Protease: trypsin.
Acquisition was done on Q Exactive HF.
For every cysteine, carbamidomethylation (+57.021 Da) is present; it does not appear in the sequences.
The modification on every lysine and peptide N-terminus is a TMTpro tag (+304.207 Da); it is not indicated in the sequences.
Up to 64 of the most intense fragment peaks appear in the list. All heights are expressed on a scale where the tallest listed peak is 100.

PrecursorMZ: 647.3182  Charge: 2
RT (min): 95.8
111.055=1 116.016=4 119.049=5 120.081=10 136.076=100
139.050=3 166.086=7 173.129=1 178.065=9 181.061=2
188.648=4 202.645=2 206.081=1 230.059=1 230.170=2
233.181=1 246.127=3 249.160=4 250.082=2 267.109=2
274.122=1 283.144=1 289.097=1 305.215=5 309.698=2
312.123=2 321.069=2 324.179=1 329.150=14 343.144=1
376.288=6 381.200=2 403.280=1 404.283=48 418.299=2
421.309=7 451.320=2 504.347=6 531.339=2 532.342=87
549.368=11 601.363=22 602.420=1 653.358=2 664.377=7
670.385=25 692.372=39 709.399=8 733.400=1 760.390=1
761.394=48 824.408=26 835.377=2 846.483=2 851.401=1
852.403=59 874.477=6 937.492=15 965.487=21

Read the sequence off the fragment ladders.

The precursor sits at m/z 647.3182 with charge 2+, so the neutral mass is 1292.622 Da.

Reading the b ions from the N-terminus, with a proton (1.007) as the start:
b1 404.283: +403.276 = V with the terminal +304.21
b2 532.342: +128.059 = Q
b3 692.372: +160.030 = C(+57.02)
b4 852.403: +160.031 = C(+57.02)
b5 965.487: +113.084 = L/I
From the last b ion to the whole peptide (MH+, less water): 310.13 = a gap that fits F + Y (order open)

Partial sequence: VQCCL{310.13}. L = Leu or Ile.

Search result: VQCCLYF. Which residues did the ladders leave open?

- YF: calculated 310.132, observed 310.13
Peptide mass: 1292.622 Da (calculated).

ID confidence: 98%
Assigned peaks:
imm Y 136.076
b2+ 532.342
b4+ 852.403
b1+ 404.283
b3+ 692.372
a4+ 824.408
b5+ 965.487
a5+ 937.492
y2+ 329.150
imm F 120.081
y1+ 166.086
a3+ 664.377
a2+ 504.347
a1+ 376.288
tag ion 305.215
internal CL-CO 246.127
internal CC 321.069
b4-NH3+ 835.377
internal QC 289.097
internal CL 274.122